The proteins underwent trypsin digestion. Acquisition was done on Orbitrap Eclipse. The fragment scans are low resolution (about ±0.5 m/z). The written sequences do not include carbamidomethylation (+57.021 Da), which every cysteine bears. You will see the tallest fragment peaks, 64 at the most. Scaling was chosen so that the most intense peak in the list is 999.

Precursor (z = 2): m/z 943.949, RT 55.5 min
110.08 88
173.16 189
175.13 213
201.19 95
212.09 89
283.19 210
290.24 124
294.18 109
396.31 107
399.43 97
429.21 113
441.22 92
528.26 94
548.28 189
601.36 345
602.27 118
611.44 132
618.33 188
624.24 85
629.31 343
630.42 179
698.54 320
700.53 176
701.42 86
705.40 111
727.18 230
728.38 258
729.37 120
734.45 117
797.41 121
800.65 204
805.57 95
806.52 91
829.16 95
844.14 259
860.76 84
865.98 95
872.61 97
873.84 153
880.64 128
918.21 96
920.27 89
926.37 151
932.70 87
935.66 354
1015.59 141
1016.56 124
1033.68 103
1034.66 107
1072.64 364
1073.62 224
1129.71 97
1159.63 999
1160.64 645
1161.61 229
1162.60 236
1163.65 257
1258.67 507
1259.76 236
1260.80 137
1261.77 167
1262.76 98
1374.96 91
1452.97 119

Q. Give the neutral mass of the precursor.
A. The m/z less the proton mass (1.00728), all multiplied by 2, is 1885.883 Da.

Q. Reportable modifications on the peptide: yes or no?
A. No.

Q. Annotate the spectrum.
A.
| m/z | ion |
|---|---|
| 175.13 | y1 +R |
| 290.24 | y2 +D |
| 548.28 | y4 +EE |
| 734.45 | y6 +AD |
| 1015.59 | y9 +PLA |
| 1072.64 | y10 +G |
| 1159.63 | y11 +S |
| 1258.67 | y12 +V |
| 698.54 | y13^2 +H |
| 727.18 | y14^2 +G |
| 800.65 | y15^2 +F |
| 844.14 | y16^2 +S |
| 201.19 | b2 +SI |
| 629.31 | b6 |
| 728.38 | b7 +V |
| 872.61 | b9 +SG |
| 611.44 | b6-H2O |
| 797.41 | b8-H2O |
| 173.16 | a2 |
| 601.36 | a6 |
| 110.08 | H immonium |
| 630.42 | b6 M+1 |
| 729.37 | b7 M+1 |
| 1073.62 | y10 M+1 |
| 1160.64 | y11 M+1 |
| 1259.76 | y12 M+1 |

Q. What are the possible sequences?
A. SISFGHVSGPLAADEEDR
Probability correct: 99%
Other possibilities: n/a

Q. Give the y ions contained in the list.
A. y1, y2, y4, y6, y9, y10, y11, y12, y13, y14, y15 and y16.